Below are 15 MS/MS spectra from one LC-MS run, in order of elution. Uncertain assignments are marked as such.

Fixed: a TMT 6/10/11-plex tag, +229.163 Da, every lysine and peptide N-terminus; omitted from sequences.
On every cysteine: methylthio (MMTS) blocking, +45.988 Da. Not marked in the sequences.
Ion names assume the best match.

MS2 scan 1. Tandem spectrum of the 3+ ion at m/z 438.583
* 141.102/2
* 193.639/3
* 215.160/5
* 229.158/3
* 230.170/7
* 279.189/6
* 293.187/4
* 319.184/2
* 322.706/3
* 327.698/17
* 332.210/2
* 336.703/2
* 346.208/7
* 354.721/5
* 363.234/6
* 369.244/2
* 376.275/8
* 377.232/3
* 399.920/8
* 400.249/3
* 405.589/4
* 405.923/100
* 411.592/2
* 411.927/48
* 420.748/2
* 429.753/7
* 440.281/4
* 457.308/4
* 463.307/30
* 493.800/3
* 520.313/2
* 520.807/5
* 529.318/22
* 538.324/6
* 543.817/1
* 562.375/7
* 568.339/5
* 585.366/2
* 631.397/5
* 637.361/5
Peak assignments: {"y1 +K": 376.275, "y2 +S": 463.307, "y3 +V": 562.375, "b1 2+ +R": 193.639, "b2 +A": 457.308, "b2 2+": 229.158, "b3 +Q": 585.366, "b3 2+": 293.187, "y4-H3PO4": 631.397, "b2-NH3": 440.281, "b3-NH3": 568.339, "b4-H3PO4 2+": 327.698, "b5-H3PO4 2+": 377.232, "b6-H3PO4 2+": 420.748, "parent-H3PO4 3+": 405.923, "whole tag": 230.170}
Peptide: RAQS(ph)VSK
Conf.: high, 95%
Monoisotopic mass: 1312.7270 Da; Matched intensity: 56%; Protein match: Nebulin-related-anchoring protein (Nrap, Q80XB4); Location: 357-363

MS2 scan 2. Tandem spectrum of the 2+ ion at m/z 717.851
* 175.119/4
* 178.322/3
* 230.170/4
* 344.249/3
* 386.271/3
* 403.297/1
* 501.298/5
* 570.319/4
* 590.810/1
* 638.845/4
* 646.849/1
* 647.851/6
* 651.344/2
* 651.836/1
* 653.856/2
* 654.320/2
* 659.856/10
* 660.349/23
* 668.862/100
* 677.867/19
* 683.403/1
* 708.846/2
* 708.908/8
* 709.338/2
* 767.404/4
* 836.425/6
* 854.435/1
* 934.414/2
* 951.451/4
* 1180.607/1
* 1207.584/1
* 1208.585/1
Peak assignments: {"y1 +R": 175.119, "y6": 654.320, "y7 +L": 767.404, "b1 +R": 386.271, "b2 +D": 501.298, "y8-H3PO4": 836.425, "y9-H3PO4": 951.451, "b3-H3PO4": 570.319, "b4-H3PO4": 683.403, "parent-H3PO4 2+": 668.862, "parent-H2O 2+": 708.846, "parent-NH3 2+": 709.338, "whole tag": 230.170}
Peptide: RDS(ph)LGSFSTR
Conf.: very high, 99%
Monoisotopic mass: 1433.6867 Da; Matched intensity: 61%; Protein match: 182 kDa tankyrase-1-binding protein (Tnks1bp1, P58871); Location: 864-873

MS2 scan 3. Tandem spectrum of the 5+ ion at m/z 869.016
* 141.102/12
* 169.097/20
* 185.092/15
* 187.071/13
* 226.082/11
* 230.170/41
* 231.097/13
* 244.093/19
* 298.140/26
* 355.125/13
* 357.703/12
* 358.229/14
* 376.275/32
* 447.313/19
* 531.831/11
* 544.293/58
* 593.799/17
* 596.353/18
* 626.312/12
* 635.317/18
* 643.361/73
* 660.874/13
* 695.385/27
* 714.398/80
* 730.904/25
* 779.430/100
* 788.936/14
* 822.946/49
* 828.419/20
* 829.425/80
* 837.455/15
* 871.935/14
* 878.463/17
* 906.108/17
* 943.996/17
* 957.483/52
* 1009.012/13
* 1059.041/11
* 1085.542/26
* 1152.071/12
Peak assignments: {"y1 +K": 376.275, "y2 +A": 447.313, "y5 2+ +EKE": 531.831, "y6 2+ +E": 596.353, "y7 2+ +E": 660.874, "y10 2+ +PAS(ph)": 828.419, "y11 2+ +S": 871.935, "b1 +Q": 358.229, "b3 +AD": 544.293, "b4 +V": 643.361, "b5 +A": 714.398, "b6 +D": 829.425, "b7 +Q": 957.483, "b8 +Q": 1085.542, "y8-H3PO4 2+": 695.385, "y9-H3PO4 2+": 730.904, "y10-H3PO4 2+": 779.430, "y11-H3PO4 2+": 822.946, "y13-H3PO4 2+": 943.996, "y15-H3PO4 2+": 1059.041, "y17-H3PO4 2+": 1152.071, "internal PA-CO": 141.102, "internal PA": 169.097, "internal SP": 185.092, "internal AD": 187.071, "internal TE": 231.097, "internal DQ": 244.093, "internal PAE": 298.140, "whole tag": 230.170}
Peptide: QADVADQQTTELPAENGETENQSPAS(ph)EEEKEAK
Conf.: very high, 99%
Monoisotopic mass: 4340.0425 Da; Matched intensity: 85%; Protein match: Non-histone chromosomal protein HMG-14 (Hmgn1, P18608); Location: 62-94

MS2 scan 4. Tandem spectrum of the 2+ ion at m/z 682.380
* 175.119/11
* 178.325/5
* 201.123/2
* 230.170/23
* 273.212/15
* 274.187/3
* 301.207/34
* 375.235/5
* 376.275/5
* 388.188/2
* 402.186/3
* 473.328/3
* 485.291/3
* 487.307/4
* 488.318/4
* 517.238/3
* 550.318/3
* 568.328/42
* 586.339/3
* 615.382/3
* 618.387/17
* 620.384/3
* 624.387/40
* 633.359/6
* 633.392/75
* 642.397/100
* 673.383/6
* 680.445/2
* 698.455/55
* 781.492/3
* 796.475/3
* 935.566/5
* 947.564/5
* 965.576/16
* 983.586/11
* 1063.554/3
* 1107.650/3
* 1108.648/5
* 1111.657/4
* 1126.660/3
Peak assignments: {"y1 +R": 175.119, "y2 +V": 274.187, "y3 +T": 375.235, "y4 +L": 488.318, "y6 +PL": 698.455, "y9 +PST(ph)": 1063.554, "b1 +A": 301.207, "b3 +PS": 485.291, "y6-H2O": 680.445, "y7-H3PO4": 781.492, "y9-H3PO4": 965.576, "b4-H3PO4": 568.328, "a1": 273.212, "parent-H3PO4 2+": 633.392, "internal TV": 201.123, "whole tag": 230.170}
Peptide: APST(ph)PLLTVR
Conf.: very high, 99%
Monoisotopic mass: 1362.7475 Da; Matched intensity: 55%; Protein match: Eukaryotic translation initiation factor 2A (Eif2a, Q8BJW6); Location: 2-11

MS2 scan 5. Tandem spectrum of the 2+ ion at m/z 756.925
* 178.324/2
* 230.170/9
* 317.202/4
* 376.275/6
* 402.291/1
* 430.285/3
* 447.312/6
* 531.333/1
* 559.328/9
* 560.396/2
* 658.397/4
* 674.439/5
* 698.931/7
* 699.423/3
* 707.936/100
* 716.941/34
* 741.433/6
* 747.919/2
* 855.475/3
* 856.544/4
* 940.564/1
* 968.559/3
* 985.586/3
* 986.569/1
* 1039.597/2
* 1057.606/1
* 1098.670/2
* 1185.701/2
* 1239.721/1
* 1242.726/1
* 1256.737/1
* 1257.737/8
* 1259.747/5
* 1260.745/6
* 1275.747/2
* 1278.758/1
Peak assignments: {"y1 +K": 376.275, "y2 +A": 447.312, "y3 +I": 560.396, "y4 +N": 674.439, "b1 +S": 317.202, "b2 +L": 430.285, "b3 +E": 559.328, "b4 +V": 658.397, "y6-H3PO4": 856.544, "y7-H3PO4": 985.586, "y8-H3PO4": 1098.670, "b5-H3PO4": 741.433, "b6-H3PO4": 855.475, "b7-H3PO4": 968.559, "b8-H3PO4": 1039.597, "a2": 402.291, "a3": 531.333, "parent-H3PO4 2+": 707.936, "parent-H2O 2+": 747.919, "whole tag": 230.170}
Peptide: SLEVT(ph)NIAK
Conf.: very high, 99%
Monoisotopic mass: 1511.8366 Da; Matched intensity: 70%; Protein match: Titin (Ttn, A2ASS6); Location: 25613-25621

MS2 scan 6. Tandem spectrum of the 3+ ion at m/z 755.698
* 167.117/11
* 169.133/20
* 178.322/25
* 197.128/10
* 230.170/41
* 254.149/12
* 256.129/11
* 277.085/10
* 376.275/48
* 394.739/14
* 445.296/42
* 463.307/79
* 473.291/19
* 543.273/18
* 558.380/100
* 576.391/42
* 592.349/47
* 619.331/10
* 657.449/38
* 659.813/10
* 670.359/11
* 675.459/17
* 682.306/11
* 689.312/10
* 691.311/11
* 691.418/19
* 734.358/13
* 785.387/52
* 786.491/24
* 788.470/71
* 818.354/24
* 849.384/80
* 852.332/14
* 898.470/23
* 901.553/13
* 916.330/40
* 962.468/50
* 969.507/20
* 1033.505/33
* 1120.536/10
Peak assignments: {"y1 +K": 376.275, "y2 +S(ph)": 543.273, "b3 +M(ox)EI": 619.331, "b4 +D": 734.358, "b5 +D": 849.384, "b6 +L": 962.468, "b7 +A": 1033.505, "b8 +S": 1120.536, "y2-H3PO4": 445.296, "y3-H3PO4": 558.380, "y4-H3PO4": 657.449, "y5-H3PO4": 786.491, "b4-CH4SO": 670.359, "b5-CH4SO": 785.387, "b6-CH4SO": 898.470, "b7-CH4SO": 969.507, "internal M(ox)E": 277.085, "whole tag": 230.170}
Peptide: M(ox)EIDDLASNM(ox)EVIS(ph)K
Conf.: high, 95%
Monoisotopic mass: 2264.0723 Da; Matched intensity: 54%; Protein match: Myosin-1 (Myh1, Q5SX40); Location: 1233-1247

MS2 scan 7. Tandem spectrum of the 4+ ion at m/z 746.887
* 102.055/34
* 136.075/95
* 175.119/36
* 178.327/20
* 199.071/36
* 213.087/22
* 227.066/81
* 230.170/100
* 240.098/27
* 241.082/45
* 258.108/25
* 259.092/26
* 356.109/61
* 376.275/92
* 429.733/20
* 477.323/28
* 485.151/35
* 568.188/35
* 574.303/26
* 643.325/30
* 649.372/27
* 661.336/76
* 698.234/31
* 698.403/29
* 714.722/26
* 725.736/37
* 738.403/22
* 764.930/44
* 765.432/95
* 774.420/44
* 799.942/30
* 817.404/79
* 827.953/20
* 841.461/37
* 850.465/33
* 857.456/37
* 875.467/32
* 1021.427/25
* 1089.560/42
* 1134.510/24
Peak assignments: {"y1 +R": 175.119, "y7": 817.404, "y12 2+": 764.930, "b4": 574.303, "b5 +S": 661.336, "b6 +L": 774.420, "b7 +T": 875.467, "b9 +VD": 1089.560, "b5-H2O": 643.325, "b7-H2O": 857.456, "immonium E": 102.055, "whole tag": 230.170}
Peptide: ADASSLTVDVTS(ph)PASKVPTTVEDR
Conf.: moderate, 75%
Runners-up: ADASSLTVDVT(ph)SPASKVPTTVEDR (very low, 10%)
Protein match: Golgi reassembly-stacking protein 2 (Gorasp2, Q99JX3); Location: 407-430

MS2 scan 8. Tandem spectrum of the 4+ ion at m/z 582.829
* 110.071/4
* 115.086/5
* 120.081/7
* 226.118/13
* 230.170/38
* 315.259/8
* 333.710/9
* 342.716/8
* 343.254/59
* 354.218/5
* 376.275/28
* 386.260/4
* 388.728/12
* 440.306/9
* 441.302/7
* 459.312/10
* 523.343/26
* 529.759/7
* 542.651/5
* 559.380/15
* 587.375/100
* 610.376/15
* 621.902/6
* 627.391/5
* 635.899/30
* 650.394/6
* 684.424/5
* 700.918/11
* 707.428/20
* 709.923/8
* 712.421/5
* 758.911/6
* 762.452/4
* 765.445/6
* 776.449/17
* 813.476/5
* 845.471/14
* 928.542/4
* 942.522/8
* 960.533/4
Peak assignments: {"y1 +K": 376.275, "y2 +F": 523.343, "y3 +S": 610.376, "y4 +P": 707.428, "y4 2+": 354.218, "y7 2+ +PSS(ph)": 529.759, "y9 2+ +TK": 758.911, "b1 +L": 343.254, "b2 +P": 440.306, "b3 +F": 587.375, "b4 +P": 684.424, "b7 2+ +QTK": 635.899, "y5-H3PO4": 776.449, "y5-H3PO4 2+": 388.728, "y7-H3PO4": 960.533, "y9-H3PO4 2+": 709.923, "b7-NH3 2+": 627.391, "b10-H3PO4 2+": 762.452, "a1": 315.259, "a3": 559.380, "internal PQ": 226.118, "internal TK-H2O": 441.302, "internal TK": 459.312, "internal PFPQTK": 928.542, "immonium F": 120.081, "whole tag": 230.170}
Peptide: LPFPQTKPSS(ph)PSFK
Conf.: very high, 98%
Monoisotopic mass: 2327.2899 Da; Matched intensity: 83%; Protein match: Xin actin-binding repeat-containing protein 2 (Xirp2, Q4U4S6); Location: 2436-2449

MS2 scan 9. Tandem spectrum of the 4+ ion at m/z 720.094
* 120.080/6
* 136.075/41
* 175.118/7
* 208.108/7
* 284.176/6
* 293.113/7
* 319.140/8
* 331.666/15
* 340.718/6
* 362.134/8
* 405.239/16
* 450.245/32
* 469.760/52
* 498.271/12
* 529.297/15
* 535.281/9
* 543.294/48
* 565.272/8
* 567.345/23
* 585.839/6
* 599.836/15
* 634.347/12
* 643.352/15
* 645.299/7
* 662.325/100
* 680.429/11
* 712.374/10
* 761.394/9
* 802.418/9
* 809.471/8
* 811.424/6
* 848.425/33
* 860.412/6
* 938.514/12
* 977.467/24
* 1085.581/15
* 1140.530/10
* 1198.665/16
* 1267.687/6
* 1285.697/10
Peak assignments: {"y1 +R": 175.118, "y3 +FQ": 450.245, "y4 +D": 565.272, "y5 +P": 662.325, "y5 2+": 331.666, "y6 +V": 761.394, "y7 +S": 848.425, "y8 +E": 977.467, "y9 +Y": 1140.530, "b3 +LSH": 567.345, "b3 2+": 284.176, "b4 +I": 680.429, "b4 2+": 340.718, "b5 +E": 809.471, "b5 2+": 405.239, "b6 +E": 938.514, "b6 2+": 469.760, "b7 +F": 1085.581, "b7 2+": 543.294, "b8 +I": 1198.665, "b8 2+": 599.836, "b9 +S": 1285.697, "b9 2+": 643.352, "y5-NH3": 645.299, "b9-H2O": 1267.687, "b9-H2O 2+": 634.347, "b13-H2O 2+": 860.412, "internal YE": 293.113, "immonium F": 120.080, "immonium Y": 136.075}
Peptide: LSHIEEFISSS(ph)PTYESVPDFQR
Conf.: moderate, 75%
Runners-up: LSHIEEFISSSPT(ph)YESVPDFQR (very low, 10%); LSHIEEFISS(ph)SPTYESVPDFQR (very low, 10%)
Protein match: AMP deaminase 1 (Ampd1, Q3V1D3); Location: 94-115

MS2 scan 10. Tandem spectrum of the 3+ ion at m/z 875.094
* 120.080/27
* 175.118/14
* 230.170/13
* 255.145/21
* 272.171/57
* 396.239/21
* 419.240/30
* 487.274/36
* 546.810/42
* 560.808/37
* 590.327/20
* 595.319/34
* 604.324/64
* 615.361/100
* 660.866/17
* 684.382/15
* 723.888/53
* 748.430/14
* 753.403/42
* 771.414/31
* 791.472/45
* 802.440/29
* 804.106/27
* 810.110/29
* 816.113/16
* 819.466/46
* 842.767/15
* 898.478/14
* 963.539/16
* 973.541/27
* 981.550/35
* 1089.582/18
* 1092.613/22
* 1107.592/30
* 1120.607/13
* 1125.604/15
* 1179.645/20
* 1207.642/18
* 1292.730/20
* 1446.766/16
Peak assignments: {"y1 +R": 175.118, "y2 +P": 272.171, "y3 +F": 419.240, "y5 +PV": 615.361, "b5": 748.430, "b6 +A": 819.466, "b8 +PG": 973.541, "b8 2+": 487.274, "b9 +F": 1120.607, "b9 2+": 560.808, "b10 +S": 1207.642, "b10 2+": 604.324, "b11 2+ +L": 660.866, "y2-NH3": 255.145, "y6-H3PO4": 684.382, "y7-H3PO4": 771.414, "y9-H3PO4": 981.550, "b6-NH3": 802.440, "b10-H2O 2+": 595.319, "b13-H3PO4": 1446.766, "b13-H3PO4 2+": 723.888, "a6": 791.472, "a9": 1092.613, "a10": 1179.645, "immonium F": 120.080, "whole tag": 230.170}
Peptide: RTFGGAPGFSLGS(ph)PLSS(ph)PVFPR
Conf.: high, 95%
Monoisotopic mass: 2622.2600 Da; Matched intensity: 72%; Protein match: Desmin (Des, P31001); Location: 16-37

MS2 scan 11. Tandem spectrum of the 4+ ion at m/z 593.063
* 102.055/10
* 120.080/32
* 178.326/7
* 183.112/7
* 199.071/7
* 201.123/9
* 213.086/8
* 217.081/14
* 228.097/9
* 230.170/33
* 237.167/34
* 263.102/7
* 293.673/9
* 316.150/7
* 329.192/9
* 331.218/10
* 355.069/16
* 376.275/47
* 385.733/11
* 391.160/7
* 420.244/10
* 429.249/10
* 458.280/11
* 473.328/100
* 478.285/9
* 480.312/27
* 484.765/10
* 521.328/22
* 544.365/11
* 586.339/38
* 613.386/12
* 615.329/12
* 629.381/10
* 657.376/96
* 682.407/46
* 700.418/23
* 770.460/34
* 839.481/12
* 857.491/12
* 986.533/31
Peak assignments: {"y1 +K": 376.275, "y2 +P": 473.328, "y2 2+": 237.167, "y3 +A": 544.365, "b2 +VE": 458.280, "b3 +Q": 586.339, "b4 +A": 657.376, "b5 +L": 770.460, "b6 +S": 857.491, "b7 +E": 986.533, "y4-H3PO4": 613.386, "y5-H3PO4": 700.418, "b6-H2O": 839.481, "a4": 629.381, "internal LS-H2O": 183.112, "internal SE-H2O": 199.071, "internal LS": 201.123, "internal SE": 217.081, "internal SEV": 316.150, "immonium E": 102.055, "whole tag": 230.170}
Peptide: VEQALSEVASSLQSS(ph)APK
Conf.: high, 90%
Runners-up: VEQALSEVASSLQS(ph)SAPK (very low, 10%)
Monoisotopic mass: 2368.2293 Da; Matched intensity: 67%; Protein match: Tetratricopeptide repeat protein 7B (Ttc7b, E9Q6P5); Location: 668-685

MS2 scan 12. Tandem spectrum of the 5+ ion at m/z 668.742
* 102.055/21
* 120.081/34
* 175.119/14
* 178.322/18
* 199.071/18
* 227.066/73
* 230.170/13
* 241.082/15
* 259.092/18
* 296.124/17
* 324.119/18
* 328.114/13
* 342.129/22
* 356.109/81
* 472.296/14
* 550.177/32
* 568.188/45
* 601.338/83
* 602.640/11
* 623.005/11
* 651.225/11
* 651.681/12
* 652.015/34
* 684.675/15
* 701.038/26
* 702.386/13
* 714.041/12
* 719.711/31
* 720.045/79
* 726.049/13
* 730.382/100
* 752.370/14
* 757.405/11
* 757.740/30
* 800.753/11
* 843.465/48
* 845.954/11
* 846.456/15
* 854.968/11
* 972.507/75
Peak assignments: {"y1 +R": 175.119, "y20 3+": 752.370, "b2 +LE": 472.296, "b3 +E": 601.338, "b4 +E": 730.382, "b5 +L": 843.465, "b6 +E": 972.507, "a4": 702.386, "immonium E": 102.055, "immonium F": 120.081, "whole tag": 230.170}
Peptide: LEEELELGFSAS(ph)PPSRSPPRFELSSLR
Conf.: very low, 20%
Runners-up: LEEELELGFSASPPSRSPPRFELS(ph)SLR (very low, 15%); LEEELELGFSASPPSRSPPRFELSS(ph)LR (very low, 15%); LEEELELGFSASPPSRS(ph)PPRFELSSLR (very low, 15%)

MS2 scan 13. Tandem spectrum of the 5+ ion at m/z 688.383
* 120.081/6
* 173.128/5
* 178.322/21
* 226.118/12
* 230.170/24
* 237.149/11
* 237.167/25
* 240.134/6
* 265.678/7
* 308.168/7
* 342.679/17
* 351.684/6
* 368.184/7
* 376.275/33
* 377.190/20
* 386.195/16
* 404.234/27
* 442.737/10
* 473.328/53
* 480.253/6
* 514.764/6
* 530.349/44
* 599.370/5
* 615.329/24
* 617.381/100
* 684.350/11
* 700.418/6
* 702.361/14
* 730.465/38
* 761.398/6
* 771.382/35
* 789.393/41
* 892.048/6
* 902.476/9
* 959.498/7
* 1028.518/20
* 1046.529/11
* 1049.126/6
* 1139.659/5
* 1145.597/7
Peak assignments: {"y1 +K": 376.275, "y2 +P": 473.328, "y2 2+": 237.167, "y3 +G": 530.349, "y3 2+": 265.678, "y4 +S": 617.381, "y5 +L": 730.465, "b2 +SS": 404.234, "b4 +PN": 615.329, "b5 +S": 702.361, "b6 +S": 789.393, "b7 +L": 902.476, "b8 +G": 959.498, "b9 +S": 1046.529, "b10 +V": 1145.597, "y4-H2O": 599.370, "b5-H2O": 684.350, "b6-H2O": 771.382, "b9-H2O": 1028.518, "a6": 761.398, "internal KLDN": 700.418, "whole tag": 230.170}
Peptide: SSPNSSLGSVVNS(ph)LSGLKLDNILSGPK
Conf.: low, 50%
Runners-up: SSPNSSLGSVVNSLS(ph)GLKLDNILSGPK (low, 45%)
Protein match: DENN domain-containing protein 4C (Dennd4c, A6H8H2); Location: 1328-1354

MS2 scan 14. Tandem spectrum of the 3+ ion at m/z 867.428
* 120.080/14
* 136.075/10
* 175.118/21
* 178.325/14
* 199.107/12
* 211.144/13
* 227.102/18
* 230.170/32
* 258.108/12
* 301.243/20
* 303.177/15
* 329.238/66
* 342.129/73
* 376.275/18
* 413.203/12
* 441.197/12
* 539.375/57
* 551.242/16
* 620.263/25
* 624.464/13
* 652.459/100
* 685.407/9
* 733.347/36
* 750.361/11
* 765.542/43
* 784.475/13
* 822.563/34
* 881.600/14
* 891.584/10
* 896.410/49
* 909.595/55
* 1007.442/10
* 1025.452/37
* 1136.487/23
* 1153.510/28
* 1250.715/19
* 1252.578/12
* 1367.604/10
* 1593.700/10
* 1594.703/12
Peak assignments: {"y1 +R": 175.118, "y2 +Q": 303.177, "y4 +CV": 551.242, "b1 +V": 329.238, "b3 +PL": 539.375, "b4 +I": 652.459, "b5 +L": 765.542, "b6 +G": 822.563, "b7 +S": 909.595, "b10 +PED": 1250.715, "y5-H3PO4": 620.263, "y6-H3PO4": 733.347, "y7-H3PO4": 896.410, "y8-H3PO4": 1025.452, "y9-H3PO4": 1153.510, "y10-H3PO4": 1252.578, "y11-H3PO4": 1367.604, "y13-H3PO4": 1593.700, "b7-H2O": 891.584, "a1": 301.243, "a4": 624.464, "a7": 881.600, "internal PE-CO": 199.107, "internal PL": 211.144, "internal PE": 227.102, "internal QE": 258.108, "internal PED": 342.129, "internal PEDV": 441.197, "immonium Y": 136.075, "whole tag": 230.170, "y13-H3PO4 isotope": 1594.703}
Peptide: VPLILGSPEDVQEYLS(ph)CVQR
Conf.: very high, 99%
Monoisotopic mass: 2599.2630 Da; Matched intensity: 88%; Protein match: Fructose-1,6-bisphosphatase isozyme 2 (Fbp2, P70695); Location: 315-334

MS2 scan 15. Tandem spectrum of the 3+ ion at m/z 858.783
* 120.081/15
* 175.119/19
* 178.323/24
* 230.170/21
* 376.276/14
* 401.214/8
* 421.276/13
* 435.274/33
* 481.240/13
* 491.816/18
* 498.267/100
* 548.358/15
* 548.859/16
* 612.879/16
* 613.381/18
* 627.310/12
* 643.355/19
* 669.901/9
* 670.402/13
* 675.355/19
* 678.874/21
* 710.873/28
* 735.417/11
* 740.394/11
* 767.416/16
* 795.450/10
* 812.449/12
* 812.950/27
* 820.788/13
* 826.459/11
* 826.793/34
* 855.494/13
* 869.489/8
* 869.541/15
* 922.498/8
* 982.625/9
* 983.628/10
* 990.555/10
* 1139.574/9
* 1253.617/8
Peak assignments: {"y1 +R": 175.119, "y3 +PE": 401.214, "y4 +P": 498.267, "y5 +E": 627.310, "y6 +L": 740.394, "b5": 869.541, "b5 2+": 435.274, "b6 +I": 982.625, "b6 2+": 491.816, "b7 2+ +L": 548.358, "b8 2+ +E": 612.879, "b9 2+ +N": 669.901, "y4-NH3": 481.240, "y8-H3PO4": 922.498, "b12-H3PO4 2+": 812.449, "whole tag": 230.170, "b7 2+ isotope": 548.859, "b8 2+ isotope": 613.381, "b9 2+ isotope": 670.402, "b6 isotope": 983.628}
Peptide: RLLQEILENSES(ph)LLEPPER
Conf.: high, 90%
Runners-up: RLLQEILENS(ph)ESLLEPPER (very low, 5%)
Monoisotopic mass: 2573.3305 Da; Matched intensity: 54%; Protein match: Junctophilin-2 (Jph2, Q9ET78); Location: 431-449

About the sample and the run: Species sampled: Mus musculus. Conditions of this sample: strain: C57BL/6J; material: quadriceps muscle; extract: TiO2 phosphopeptide enrichment (acetyl-lysine flow-through); sex: female; mixed groups: young, aged, aged + Corylin, pooled reference. Enzyme used for proteolysis: trypsin. The measurements were made on Orbitrap Fusion Lumos.